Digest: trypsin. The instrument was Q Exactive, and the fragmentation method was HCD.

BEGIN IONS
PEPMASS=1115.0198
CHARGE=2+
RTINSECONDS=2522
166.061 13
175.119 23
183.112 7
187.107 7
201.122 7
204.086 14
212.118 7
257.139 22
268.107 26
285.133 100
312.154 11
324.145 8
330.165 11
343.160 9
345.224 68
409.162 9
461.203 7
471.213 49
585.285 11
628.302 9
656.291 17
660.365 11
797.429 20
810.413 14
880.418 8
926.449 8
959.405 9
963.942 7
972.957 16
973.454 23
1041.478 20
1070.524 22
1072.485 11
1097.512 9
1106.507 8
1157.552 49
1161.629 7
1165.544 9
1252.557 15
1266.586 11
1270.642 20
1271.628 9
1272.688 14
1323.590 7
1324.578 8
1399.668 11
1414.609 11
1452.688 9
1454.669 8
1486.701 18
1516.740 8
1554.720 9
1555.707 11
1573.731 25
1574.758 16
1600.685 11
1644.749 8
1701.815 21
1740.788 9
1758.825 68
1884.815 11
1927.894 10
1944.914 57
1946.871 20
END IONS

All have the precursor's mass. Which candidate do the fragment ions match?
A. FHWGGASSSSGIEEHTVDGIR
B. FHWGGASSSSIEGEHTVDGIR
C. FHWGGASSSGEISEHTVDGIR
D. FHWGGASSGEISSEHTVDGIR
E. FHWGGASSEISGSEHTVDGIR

E, peptide FHWGGASSEISGSEHTVDGIR. How many b and y ions does each candidate match? 16 for A, 16 for B, 16 for C, 16 for D and 21 for E.

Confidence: near certain, 99%
Fragment assignments:
| m/z | ion |
|---|---|
| 175.119 | y1 |
| 345.224 | y3 |
| 660.365 | y6 |
| 797.429 | y7 |
| 1070.524 | y10 |
| 1157.552 | y11 |
| 1270.642 | y12 |
| 1399.668 | y13 |
| 1486.701 | y14 |
| 1573.731 | y15 |
| 1701.815 | y17 |
| 1758.825 | y18 |
| 1944.914 | y19 |
| 972.957 | y19^2+ |
| 1041.478 | y20^2+ |
| 285.133 | b2 |
| 471.213 | b3 |
| 656.291 | b6 |
| 959.405 | b9 |
| 1072.485 | b10 |
| 1884.815 | b18 |
| 1555.707 | y15-18 |
| 1740.788 | y18-18 |
| 1927.894 | y19-17 |
| 963.942 | y19-18^2+ |
| 1414.609 | b14-18 |
| 257.139 | a2 |
| 628.302 | a6 |
| 1106.507 | p-17^2+ |
| 183.112 | int(IS-18) |
| 201.122 | int(IS) |
| 312.154 | int(SEI-18) |
| 324.145 | int(HW) |
| 330.165 | int(SEI) |
| 973.454 | y19^2+ isotope |